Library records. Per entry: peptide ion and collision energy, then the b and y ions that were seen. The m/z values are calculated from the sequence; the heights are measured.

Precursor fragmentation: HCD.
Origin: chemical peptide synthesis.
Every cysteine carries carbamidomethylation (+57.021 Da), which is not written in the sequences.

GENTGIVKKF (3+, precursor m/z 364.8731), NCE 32
166.086 45 y1
187.071 45 b2
261.176 11 y4^2
294.181 100 y2
317.718 10 y5^2
346.229 27 y6^2
396.753 29 y7^2
422.276 55 y3
453.774 5 y8^2
521.345 52 y4
634.429 8 y5
691.450 40 y6
792.498 10 y7

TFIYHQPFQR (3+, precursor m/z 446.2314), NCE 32
175.119 10 y1
249.123 14 b2
274.153 3 y4^2
303.178 4 y2
338.182 1 y5^2
362.207 1 b3
406.712 44 y6^2
450.246 5 y3
488.243 20 y7^2
525.271 1 b4
544.785 15 y8^2
547.299 100 y4
618.320 7 y9^2
675.357 40 y5
790.388 1 b6
812.416 22 y6
975.480 8 y7

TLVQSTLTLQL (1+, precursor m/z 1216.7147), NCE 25
215.139 14 b2
260.160 11 y2
314.207 14 b3
442.266 36 b4
474.292 14 y4
529.298 30 b5
587.376 17 y5
630.346 53 b6
688.424 16 y6
743.430 88 b7
775.456 18 y7
844.477 100 b8
903.515 63 y8
957.562 77 b9
1002.583 13 y9
1085.620 71 b10

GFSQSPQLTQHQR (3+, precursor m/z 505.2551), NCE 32
175.119 27 y1
205.097 27 b2
220.622 2 y3^2
292.129 6 b3
303.178 13 y2
335.175 3 y5^2
391.717 4 y6^2
440.236 21 y3
455.746 8 y7^2
504.273 100 y8^2
547.789 59 y9^2
568.295 24 y4
611.818 4 y10^2
655.334 31 y11^2
669.343 43 y5
670.323 8 b12^2
782.427 37 y6
910.485 13 y7
1007.538 33 y8
1094.570 14 y9

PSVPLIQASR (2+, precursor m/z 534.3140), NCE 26
175.119 1 y1
185.092 18 b2
262.151 1 y2
284.160 25 b3
333.188 1 y3
381.213 1 b4
392.737 16 y7^2
442.272 7 y8^2
461.247 4 y4
494.297 1 b5
574.331 4 y5
607.381 1 b6
687.415 3 y6
784.468 100 y7
883.536 7 y8
970.568 8 y9

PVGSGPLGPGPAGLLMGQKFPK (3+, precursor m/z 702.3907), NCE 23
147.113 1 y1
197.128 33 b2
244.166 13 y2
254.150 10 b3
341.182 12 b4
352.708 1 y6^2
391.234 7 y3
398.203 10 b5
418.228 4 y7^2
474.770 3 y8^2
519.329 1 y4
531.312 2 y9^2
559.823 3 y10^2
608.340 8 b7
643.868 4 y12^2
665.362 7 b8
672.379 1 y13^2
704.409 12 y6
720.905 23 y14^2
749.416 23 y15^2
805.958 3 y16^2
819.436 5 b10
835.449 13 y7
854.484 38 y17^2
882.995 25 y18^2
926.511 13 y19^2
931.503 10 b20^2
948.534 8 y8
955.022 100 y20^2
987.526 2 b12
1004.556 10 y21^2
1044.547 7 b13
1061.618 1 y9
1118.639 3 y10
1157.631 5 b14
1189.676 1 y11
1270.715 3 b15
1286.729 1 y12
1343.750 1 y13
1440.803 1 y14

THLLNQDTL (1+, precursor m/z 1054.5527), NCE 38
239.114 100 b2
352.198 79 b3
465.282 7 b4
579.325 2 b5

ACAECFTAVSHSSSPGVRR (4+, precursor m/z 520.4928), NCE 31
175.119 23 y1
232.075 43 b2
303.112 8 b3
328.177 4 y9^3
357.188 6 y10^3
390.211 7 y11^3
413.890 7 y12^3
423.233 12 y8^2
447.573 9 y13^3
491.762 22 y9^2
496.595 14 y14^3
535.279 48 y10^2
549.939 30 y15^3
584.813 36 y11^2
592.953 11 y16^3
616.632 9 y17^3
620.331 100 y12^2
670.855 94 y13^2
744.389 71 y14^2
824.405 64 y15^2
888.926 7 y16^2

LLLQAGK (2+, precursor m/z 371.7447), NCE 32
147.113 13 y1
204.134 31 y2
227.175 28 b2
258.661 1 y5^2
275.171 98 y3
403.230 27 y4
516.314 100 y5
629.398 38 y6

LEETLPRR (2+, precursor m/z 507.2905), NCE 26
175.119 38 y1
243.134 41 b2
271.182 4 y4^2
321.706 41 y5^2
372.177 10 b3
386.227 100 y6^2
428.273 43 y3
450.749 20 y7^2
473.224 12 b4
541.357 6 y4
586.308 5 b5
642.405 12 y5
771.447 19 y6
839.462 25 b7
900.490 3 y7

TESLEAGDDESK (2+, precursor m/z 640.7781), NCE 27
147.113 4 y1
231.098 89 b2
234.145 9 y2
318.130 35 b3
363.187 5 y3
425.675 1 y8^2
431.214 7 b4
478.214 8 y4
482.217 1 y9^2
525.733 3 y10^2
560.256 8 b5
590.254 1 y11^2
593.241 5 y5
631.293 3 b6
650.263 51 y6
721.300 71 y7
803.342 1 b8
850.342 68 y8
918.369 1 b9
963.427 23 y9
1047.411 1 b10
1050.459 100 y10
1179.501 2 y11

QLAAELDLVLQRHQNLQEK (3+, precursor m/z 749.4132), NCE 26
147.113 15 y1
242.150 22 b2
313.187 13 b3
647.355 13 y10^2
696.889 12 y11^2
741.378 4 b7
753.431 22 y12^2
810.944 35 y13^2
867.487 63 y14^2
932.008 45 y15^2
967.526 49 y16^2
1003.045 100 y17^2
1052.560 5 y8
1059.587 12 y18^2

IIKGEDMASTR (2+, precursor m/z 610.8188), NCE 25
175.119 2 y1
227.175 10 b2
355.270 2 b3
412.292 2 b4
497.735 100 y9^2
541.334 2 b5
554.277 16 y10^2
565.276 5 y5
656.361 4 b6
680.303 5 y6
809.346 4 y7
866.367 44 y8
994.462 30 y9